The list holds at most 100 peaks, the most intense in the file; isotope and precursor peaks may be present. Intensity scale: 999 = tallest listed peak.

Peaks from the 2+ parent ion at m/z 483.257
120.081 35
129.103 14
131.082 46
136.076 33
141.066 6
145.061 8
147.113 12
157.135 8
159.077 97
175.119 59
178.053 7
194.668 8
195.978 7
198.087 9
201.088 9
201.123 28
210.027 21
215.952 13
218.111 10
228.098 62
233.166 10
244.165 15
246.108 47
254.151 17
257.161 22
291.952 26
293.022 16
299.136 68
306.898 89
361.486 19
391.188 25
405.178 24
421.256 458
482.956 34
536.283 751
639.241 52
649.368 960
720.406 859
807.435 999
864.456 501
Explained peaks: 807.435 y_7, 649.368 y_5, 720.406 y_6, 536.283 y_4, 864.456 y_8, 421.256 y_3, 159.077 b_2, 299.136 b_4-H2O, 228.098 b_3-H2O, 175.119 y_1, 246.108 b_3, 131.082 a_2, 120.081 F immonium, 257.161 y_2-NH3, 218.111 a_3, 145.061 GS internal, 141.066 b_2-H2O
Ranking:
1. TGSALDFVR [0.99]
Intensity explained: 91% | Bond coverage: 7 of 8 | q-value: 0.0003 | Source protein: Collagen alpha-3(VI) chain (COL6A3, P12111) | Position in protein: 525-533 | Protein's organism: Homo sapiens | Observed mass: 964.499 Da | Cleavage: one end was not made by the enzyme | Order taken from the database: F7-V8

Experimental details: Organism of origin: Homo sapiens. The sample: clinical group: ovarian cancer metastasis; extract: ECM enrichment, urea solubilization, trypsin digest. Digestion of the proteins employed trypsin. Acquisition instrument: Q Exactive.